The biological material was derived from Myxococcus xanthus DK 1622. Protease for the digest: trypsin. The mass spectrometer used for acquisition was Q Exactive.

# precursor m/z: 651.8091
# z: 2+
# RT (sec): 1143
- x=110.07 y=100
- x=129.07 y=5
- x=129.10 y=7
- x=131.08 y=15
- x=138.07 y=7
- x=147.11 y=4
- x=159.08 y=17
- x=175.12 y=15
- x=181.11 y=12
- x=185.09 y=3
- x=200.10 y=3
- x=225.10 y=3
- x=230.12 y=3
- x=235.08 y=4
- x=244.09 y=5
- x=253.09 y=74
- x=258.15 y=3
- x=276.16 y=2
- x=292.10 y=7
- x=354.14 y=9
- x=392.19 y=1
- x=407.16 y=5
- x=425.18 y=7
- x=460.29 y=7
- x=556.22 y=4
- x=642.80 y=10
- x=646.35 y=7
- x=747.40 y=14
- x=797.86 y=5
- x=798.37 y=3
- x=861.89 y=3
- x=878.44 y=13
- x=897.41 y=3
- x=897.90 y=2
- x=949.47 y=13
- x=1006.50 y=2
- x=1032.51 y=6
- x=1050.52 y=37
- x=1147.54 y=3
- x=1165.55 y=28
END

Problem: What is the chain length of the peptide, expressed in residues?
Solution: Its length is 12 residues.

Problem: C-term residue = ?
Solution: Arginine [R].

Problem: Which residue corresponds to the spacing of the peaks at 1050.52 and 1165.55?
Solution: Subtraction gives 115.03, which matches the residue mass of aspartate (D) (115.03).

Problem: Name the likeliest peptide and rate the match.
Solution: HDTAMTGEATLR, 99%

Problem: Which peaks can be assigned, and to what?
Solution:
m/z 175.12: y1+
m/z 460.29: y4+
m/z 646.35: y6+
m/z 747.40: y7+
m/z 878.44: y8+
m/z 949.47: y9+
m/z 1050.52: y10+
m/z 1165.55: y11+
m/z 253.09: b2+
m/z 354.14: b3+
m/z 425.18: b4+
m/z 556.22: b5+
m/z 1032.51: y10-H2O+
m/z 1147.54: y11-H2O+
m/z 235.08: b2-H2O+
m/z 407.16: b4-H2O+
m/z 225.10: a2+
m/z 642.80: p-H2O++
m/z 131.08: int. TG-CO
m/z 159.08: int. TG
m/z 110.07: imm. H

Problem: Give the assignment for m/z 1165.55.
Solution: At m/z 1165.55 the ion is y11+, which denotes the last 11 residues (DTAMTGEATLR), charge 1+.